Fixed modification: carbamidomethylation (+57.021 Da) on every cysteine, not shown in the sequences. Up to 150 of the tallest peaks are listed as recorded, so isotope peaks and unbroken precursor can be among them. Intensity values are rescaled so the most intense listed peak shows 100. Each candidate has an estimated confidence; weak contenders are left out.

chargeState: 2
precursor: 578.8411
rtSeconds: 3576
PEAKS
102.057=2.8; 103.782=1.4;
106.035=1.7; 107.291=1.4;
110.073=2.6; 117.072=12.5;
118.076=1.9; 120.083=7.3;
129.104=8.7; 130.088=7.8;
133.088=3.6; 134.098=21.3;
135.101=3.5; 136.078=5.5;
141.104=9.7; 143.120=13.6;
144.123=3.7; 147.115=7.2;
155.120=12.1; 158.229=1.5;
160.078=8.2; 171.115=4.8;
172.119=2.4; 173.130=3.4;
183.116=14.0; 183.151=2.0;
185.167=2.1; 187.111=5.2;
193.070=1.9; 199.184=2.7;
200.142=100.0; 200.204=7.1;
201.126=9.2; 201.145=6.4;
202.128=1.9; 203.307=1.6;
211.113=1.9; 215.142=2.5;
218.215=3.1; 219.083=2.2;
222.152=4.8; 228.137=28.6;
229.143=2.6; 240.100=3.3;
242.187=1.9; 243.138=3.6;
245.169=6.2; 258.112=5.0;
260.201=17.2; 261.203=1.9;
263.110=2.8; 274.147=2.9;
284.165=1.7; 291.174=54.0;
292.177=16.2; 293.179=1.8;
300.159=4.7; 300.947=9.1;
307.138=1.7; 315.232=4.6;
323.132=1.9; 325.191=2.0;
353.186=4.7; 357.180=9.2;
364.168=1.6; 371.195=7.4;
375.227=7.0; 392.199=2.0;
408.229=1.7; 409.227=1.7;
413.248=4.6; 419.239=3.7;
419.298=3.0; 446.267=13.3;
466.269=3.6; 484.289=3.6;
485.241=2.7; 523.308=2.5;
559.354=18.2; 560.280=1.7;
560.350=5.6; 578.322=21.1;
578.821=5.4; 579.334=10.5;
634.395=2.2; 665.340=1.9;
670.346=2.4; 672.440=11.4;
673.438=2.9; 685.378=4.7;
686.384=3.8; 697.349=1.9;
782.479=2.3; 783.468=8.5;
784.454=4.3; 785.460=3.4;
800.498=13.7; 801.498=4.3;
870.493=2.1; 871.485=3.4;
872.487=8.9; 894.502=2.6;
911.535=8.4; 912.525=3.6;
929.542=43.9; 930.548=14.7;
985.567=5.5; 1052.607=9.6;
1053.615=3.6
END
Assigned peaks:
* 147.115 = y1
* 260.201 = y2
* 375.227 = y3
* 446.267 = y4
* 559.354 = y5
* 672.440 = y6
* 800.498 = y7
* 929.542 = y8
* 228.137 = b2
* 357.180 = b3
* 485.241 = b4
* 129.104 = y1-H2O
* 130.088 = y1-NH3
* 783.468 = y7-NH3
* 911.535 = y8-H2O
* 912.525 = y8-NH3
* 211.113 = b2-NH3
* 200.142 = a2
* 215.142 = int(IE-CO)
* 240.100 = int(EQ-H2O)
* 243.138 = int(IE)
* 258.112 = int(EQ)
* 300.159 = int(IAD)
* 353.186 = int(IEQ-H2O)
* 371.195 = int(IEQ)
* 413.248 = int(IIAD)
* 102.057 = imm. E
* 201.145 = a2 iso1
* 229.143 = b2 iso1
* 261.203 = y2 iso1
* 673.438 = y6 iso1
* 801.498 = y7 iso1
* 930.548 = y8 iso1
Possible sequences:
1. NIEQIIADLK | 99%
Elemental formula: C51H89N13O17
Error: +15.3 ppm
Matched intensity: 48%
Backbone bonds with an ion: 8 of 9
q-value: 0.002
Protein: Large ribosomal subunit protein bL12 (rplL, A0AAW9K7U4)
Taxon: Carnobacterium maltaromaticum
Precursor neutral mass: 1155.668 Da
Peptide ends: one end was not made by the enzyme
Stretches of unproven order: N1-I2

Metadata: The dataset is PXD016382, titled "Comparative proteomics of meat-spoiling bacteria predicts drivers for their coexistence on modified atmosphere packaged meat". Sample details: material: bacterial cells; medium: meat simulation medium; time: exponential growth phase. Protease for the digest: trypsin. Fragmentation: HCD; instrument: Q Exactive HF-X.